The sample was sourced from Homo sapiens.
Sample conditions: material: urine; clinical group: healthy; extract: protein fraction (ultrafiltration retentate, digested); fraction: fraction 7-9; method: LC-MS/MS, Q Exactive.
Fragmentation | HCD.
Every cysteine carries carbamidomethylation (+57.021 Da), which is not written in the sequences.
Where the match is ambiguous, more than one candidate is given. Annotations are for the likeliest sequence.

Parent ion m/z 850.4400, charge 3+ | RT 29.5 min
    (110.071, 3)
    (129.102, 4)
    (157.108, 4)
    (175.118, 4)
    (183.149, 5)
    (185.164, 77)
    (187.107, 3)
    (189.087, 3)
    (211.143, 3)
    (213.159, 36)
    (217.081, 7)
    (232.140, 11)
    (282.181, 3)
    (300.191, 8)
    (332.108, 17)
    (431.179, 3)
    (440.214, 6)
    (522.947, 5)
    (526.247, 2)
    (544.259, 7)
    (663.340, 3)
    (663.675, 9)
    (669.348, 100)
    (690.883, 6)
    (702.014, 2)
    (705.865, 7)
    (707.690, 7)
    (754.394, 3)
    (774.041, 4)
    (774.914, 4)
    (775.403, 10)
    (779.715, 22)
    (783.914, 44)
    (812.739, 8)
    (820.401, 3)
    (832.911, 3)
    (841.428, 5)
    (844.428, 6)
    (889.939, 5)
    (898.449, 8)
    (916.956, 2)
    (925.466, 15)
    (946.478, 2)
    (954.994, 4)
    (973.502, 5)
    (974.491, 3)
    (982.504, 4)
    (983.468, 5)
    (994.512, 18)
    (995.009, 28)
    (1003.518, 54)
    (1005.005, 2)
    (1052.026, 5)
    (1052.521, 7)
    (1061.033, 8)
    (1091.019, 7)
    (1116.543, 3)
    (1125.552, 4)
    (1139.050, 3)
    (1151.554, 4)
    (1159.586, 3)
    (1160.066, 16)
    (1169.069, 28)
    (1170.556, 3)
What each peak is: 175.118 = y_1; 232.140 = y_2; 690.883 = y_11^2+; 783.914 = y_13^2+; 841.428 = y_14^2+; 898.449 = y_15^2+; 954.994 = y_16^2+; 1003.518 = y_17^2+; 1061.033 = y_18^2+; 1125.552 = y_19^2+; 1169.069 = y_20^2+; 779.715 = y_20^3+; 812.739 = y_21^3+; 213.159 = b_2; 300.191 = b_3; 544.259 = b_5; 754.394 = b_7; 983.468 = b_9; 1159.586 = b_20^2+; 157.108 = y_1-H2O; 774.914 = y_13-H2O^2+; 775.403 = y_13-NH3^2+; 832.911 = y_14-NH3^2+; 889.939 = y_15-NH3^2+; 946.478 = y_16-NH3^2+; 994.512 = y_17-H2O^2+; 995.009 = y_17-NH3^2+; 1052.026 = y_18-H2O^2+; 1052.521 = y_18-NH3^2+; 1116.543 = y_19-H2O^2+; 1160.066 = y_20-H2O^2+; 282.181 = b_3-H2O; 526.247 = b_5-H2O; 185.164 = a_2; 844.428 = precursor-H2O^3+; 183.149 = int PI-CO; 187.107 = int VS; 189.087 = int SE-CO; 211.143 = int PI; 217.081 = int SE; 332.108 = int SED; 431.179 = int VSED; 440.214 = int DPIN; 110.071 = imm(H)
Top hit: LVSEDPINDGEWHRVTALREGR
Certainty: 90%
Mods: none
Elemental formula: C109H173N35O36
Theoretical neutral mass: 2548.2782 Da
Source protein: Basement membrane-specific heparan sulfate proteoglycan core protein (HSPG2, P98160)
Neutral mass: 2548.298 Da
Residues the ladder does not order: G10-E11, W12-E20